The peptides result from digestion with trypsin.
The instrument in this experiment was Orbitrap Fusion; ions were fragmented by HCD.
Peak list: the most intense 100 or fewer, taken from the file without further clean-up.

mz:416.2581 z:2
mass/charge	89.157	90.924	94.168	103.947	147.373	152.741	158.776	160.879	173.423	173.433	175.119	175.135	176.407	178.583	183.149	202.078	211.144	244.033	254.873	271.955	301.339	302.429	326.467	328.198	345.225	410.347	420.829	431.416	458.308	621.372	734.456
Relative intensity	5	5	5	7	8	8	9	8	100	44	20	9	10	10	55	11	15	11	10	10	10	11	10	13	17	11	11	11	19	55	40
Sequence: PLYIGLR (confidence 0.98)
Elemental formula: C40H66N10O9 | Calculated monoisotopic mass: 830.5014 Da | Precursor error: +0.3 ppm | Neutral mass: 830.502 Da | Stretches of unproven order: G5-L6
What each peak is:
  175.119 y1
  183.149 a2
  211.144 b2
  328.198 y3-NH3
  345.225 y3
  458.308 y4
  621.372 y5
  734.456 y6